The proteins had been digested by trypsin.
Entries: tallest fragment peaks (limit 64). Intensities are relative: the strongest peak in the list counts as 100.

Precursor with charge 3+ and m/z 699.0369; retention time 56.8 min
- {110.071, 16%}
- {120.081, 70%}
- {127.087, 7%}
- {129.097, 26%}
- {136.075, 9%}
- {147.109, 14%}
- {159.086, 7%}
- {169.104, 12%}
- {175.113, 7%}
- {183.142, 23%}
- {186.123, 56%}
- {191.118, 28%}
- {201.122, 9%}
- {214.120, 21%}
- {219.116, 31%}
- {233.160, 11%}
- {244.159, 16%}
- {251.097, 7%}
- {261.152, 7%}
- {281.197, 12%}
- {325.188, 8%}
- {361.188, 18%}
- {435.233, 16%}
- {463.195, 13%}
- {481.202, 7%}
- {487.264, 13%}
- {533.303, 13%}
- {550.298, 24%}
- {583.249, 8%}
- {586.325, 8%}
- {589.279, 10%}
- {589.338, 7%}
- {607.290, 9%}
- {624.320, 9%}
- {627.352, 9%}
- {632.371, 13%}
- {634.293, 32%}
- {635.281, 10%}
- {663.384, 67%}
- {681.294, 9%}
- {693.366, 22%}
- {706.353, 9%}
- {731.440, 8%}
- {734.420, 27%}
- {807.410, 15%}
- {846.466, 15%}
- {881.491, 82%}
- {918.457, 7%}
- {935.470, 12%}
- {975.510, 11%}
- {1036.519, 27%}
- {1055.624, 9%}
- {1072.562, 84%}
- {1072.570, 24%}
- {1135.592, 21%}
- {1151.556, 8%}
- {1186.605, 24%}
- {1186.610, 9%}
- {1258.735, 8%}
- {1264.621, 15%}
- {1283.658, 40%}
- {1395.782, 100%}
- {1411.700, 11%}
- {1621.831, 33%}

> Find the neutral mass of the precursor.
From (m/z − 1.00728) × 3 we get 2094.089 Da.

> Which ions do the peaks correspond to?
immonium F 120.081 | a_2 186.123 | y_14 1621.831 | y_3++ 191.118 | y_9 1036.519 | y_6 693.366 | y_10 1135.592 | b_2 214.120 | b_3 361.188 | immonium H 110.071 | y_11 1264.621 | y_7 807.410 | y_8 935.470 | y_12 1411.700 | y_12++ 706.353 | internal-PLFEV 586.325 | y_8-NH3 918.457

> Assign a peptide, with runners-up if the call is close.
NVFLPLFEVTQNPQSHPK
P(correct): 0.99

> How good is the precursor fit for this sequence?
The calculated value is m/z 699.0372, and the resulting error is -0.5 ppm.